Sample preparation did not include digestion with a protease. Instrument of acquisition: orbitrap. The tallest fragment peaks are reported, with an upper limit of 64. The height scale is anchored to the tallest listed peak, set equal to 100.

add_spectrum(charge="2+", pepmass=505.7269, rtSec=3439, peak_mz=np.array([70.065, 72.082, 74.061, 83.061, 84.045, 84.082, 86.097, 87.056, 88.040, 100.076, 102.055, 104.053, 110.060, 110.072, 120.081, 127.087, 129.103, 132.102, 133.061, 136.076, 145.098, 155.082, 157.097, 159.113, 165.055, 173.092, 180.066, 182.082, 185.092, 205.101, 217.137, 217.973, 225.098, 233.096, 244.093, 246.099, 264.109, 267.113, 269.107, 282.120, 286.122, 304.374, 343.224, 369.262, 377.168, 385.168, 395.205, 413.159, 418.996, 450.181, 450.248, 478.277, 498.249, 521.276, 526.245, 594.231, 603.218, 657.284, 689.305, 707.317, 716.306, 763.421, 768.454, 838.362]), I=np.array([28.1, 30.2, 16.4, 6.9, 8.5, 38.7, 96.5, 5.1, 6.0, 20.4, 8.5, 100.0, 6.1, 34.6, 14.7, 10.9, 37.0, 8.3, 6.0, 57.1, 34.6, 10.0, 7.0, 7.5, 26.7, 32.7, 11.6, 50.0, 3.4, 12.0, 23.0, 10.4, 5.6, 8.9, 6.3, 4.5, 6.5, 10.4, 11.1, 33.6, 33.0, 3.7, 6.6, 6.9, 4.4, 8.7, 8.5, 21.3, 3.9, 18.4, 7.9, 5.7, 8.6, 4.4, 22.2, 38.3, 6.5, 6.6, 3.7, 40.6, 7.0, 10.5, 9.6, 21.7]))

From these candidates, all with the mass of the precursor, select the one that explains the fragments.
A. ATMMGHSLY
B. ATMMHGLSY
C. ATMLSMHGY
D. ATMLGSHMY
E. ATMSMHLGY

D = ATMLGSHMY. Matches (b and y ions) = 4 for A, 4 for B, 5 for C, 7 for D and 4 for E.

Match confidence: near certain, 99%
Ions assigned:
y1 182.082
y3 450.181
y4(2+) 269.107
y5 594.231
y6 707.317
y7 838.362
b2 173.092
y6-H2O 689.305
b2-H2O 155.082
b3-H2O 286.122
a2 145.098
int TM-CO 205.101
int SH 225.098
int TM 233.096
int GSH-H2O 264.109
int GSH 282.120
int LGSH 395.205
int GSHM 413.159
Imm-T 74.061
Imm-L/I 86.097
Imm-M 104.053
Imm-H 110.072
Imm-Y 136.076